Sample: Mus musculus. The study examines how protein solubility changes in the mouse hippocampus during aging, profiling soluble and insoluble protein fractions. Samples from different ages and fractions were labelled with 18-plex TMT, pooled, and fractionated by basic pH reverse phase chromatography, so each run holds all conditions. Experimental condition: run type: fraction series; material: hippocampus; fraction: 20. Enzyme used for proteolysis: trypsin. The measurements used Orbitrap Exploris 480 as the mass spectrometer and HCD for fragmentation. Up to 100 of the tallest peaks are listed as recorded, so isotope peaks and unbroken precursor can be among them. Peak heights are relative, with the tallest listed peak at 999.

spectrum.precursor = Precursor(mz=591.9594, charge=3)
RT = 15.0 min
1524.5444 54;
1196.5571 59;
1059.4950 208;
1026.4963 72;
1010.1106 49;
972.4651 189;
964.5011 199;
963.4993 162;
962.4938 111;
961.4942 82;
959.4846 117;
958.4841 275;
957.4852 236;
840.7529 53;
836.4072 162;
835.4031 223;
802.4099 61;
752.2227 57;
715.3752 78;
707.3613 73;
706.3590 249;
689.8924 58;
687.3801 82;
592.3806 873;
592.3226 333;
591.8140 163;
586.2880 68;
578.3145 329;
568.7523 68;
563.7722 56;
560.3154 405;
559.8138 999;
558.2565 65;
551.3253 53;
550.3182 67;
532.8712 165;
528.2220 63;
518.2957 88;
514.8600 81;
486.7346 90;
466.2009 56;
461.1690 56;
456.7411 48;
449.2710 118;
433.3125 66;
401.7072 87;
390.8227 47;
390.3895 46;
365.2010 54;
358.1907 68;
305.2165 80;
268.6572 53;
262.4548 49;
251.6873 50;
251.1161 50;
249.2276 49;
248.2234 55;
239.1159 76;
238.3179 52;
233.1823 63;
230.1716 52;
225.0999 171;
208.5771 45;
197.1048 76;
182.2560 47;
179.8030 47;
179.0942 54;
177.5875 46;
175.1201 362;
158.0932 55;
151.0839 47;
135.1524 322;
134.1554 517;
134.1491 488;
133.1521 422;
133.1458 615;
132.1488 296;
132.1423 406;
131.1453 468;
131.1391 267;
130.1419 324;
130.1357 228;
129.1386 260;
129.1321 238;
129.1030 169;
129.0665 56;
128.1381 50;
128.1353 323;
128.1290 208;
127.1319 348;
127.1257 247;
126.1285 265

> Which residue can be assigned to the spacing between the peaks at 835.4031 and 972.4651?
The spacing comes out at 137.0620. That corresponds to histidine (H), residue mass 137.0589.

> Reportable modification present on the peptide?
Yes, record a TMTpro tag on the N-terminus.

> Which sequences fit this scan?
(+304.21)-GSEHSHEGMLTER
ID confidence: almost certain, 99%

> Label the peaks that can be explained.
reporter ion (133.1458), reporter ion (134.1554), reporter ion (134.1491), reporter ion (131.1453), reporter ion (133.1521), reporter ion (132.1423), y1 (175.1201), reporter ion (127.1319), b3 (578.3145), reporter ion (130.1419), reporter ion (128.1353), reporter ion (135.1524), reporter ion (132.1488), reporter ion (131.1391), reporter ion (126.1285), reporter ion (129.1386), y6 (706.3590), reporter ion (127.1257), reporter ion (129.1321), reporter ion (130.1357), y7 (835.4031), y9 (1059.4950), reporter ion (128.1290), y8 (972.4651), y7 iso1 (836.4072), b2 (449.2710), y8^2 (486.7346), y4 (518.2957), b5^2 (401.7072), a4 (687.3801), tag ion (305.2165), b4 (715.3752), y6 iso1 (707.3613), b4^2 (358.1907), precursor-NH3^3 (586.2880), a3 (550.3182), b5 (802.4099), y10 (1196.5571), y1-NH3 (158.0932), reporter ion (128.1381)